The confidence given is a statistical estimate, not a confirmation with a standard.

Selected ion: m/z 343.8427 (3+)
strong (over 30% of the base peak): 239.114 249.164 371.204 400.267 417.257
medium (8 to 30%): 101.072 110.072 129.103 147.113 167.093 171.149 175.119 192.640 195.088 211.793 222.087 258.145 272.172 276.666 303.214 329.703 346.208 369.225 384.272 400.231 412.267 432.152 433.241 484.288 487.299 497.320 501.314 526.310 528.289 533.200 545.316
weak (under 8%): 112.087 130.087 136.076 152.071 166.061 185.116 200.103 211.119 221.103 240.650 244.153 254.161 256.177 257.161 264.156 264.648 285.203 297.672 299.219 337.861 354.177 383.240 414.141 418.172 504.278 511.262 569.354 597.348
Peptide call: none found

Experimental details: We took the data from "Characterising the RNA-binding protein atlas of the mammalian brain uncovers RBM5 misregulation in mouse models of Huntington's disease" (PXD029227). Sample origin: Mus musculus. The study develops brain-pCLAP, a UV cross-linking and oligo(dT) pull-down workflow that identifies RNA-binding proteins and their RNA-binding regions in mouse brain. In these runs, one hemisphere of each wild-type mouse brain was UV cross-linked and the other was left un-cross-linked as background control. Four mice were used. The sample: material: brain hemisphere dissociated cells; genotype: wild type (R6/2 littermate); treatment: UV cross-linked (254 nm); extract: oligo(dT) pull-down of RNA-bound peptides; method: Q Exactive HF, C18 nanoLC, DDA. Digested with trypsin. The technique used to fragment the peptides was HCD.